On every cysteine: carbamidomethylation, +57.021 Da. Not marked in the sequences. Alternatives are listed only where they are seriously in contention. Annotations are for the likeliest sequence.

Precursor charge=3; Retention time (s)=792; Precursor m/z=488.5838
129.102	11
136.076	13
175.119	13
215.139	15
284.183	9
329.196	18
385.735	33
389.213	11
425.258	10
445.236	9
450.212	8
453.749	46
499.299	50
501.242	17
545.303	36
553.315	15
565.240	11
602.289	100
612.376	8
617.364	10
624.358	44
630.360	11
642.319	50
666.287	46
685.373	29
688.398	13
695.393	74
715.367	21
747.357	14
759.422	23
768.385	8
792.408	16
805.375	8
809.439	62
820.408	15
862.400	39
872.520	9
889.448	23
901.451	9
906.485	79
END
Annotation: y1 = 175.119, y3 = 450.212, b4 = 499.299, y4-CH4SO = 501.242, y4 = 565.240, y5-CH4SO = 602.289, y5 = 666.287, b5 = 685.373, y7-CH4SO = 901.451
Sequence: RKVDWLTDQM(+15.99)R
Confidence in the match: very strong, 99%
Runners-up: none
Mods: oxidation on M10 | Chemical formula: C62H102N20O19S | Protein match: RNA helicase (PPAR00522_LOCUS20516, A0A7S0VIB7) | Position in protein: 299-309 | Neutral mass: 1462.730 Da | Order not fixed by the main ion series: R1-D4, Q9-M10

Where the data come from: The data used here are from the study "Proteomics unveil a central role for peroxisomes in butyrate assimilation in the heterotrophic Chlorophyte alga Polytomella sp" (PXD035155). Derived from Polytomella sp. SAG 198.80. Sample conditions: strain: SAG 198.80; material: cells; medium: HBP medium with butyrate (1 gC/L); time: exponential growth phase. Proteins were digested with trypsin. MS instrument: Q Exactive HF.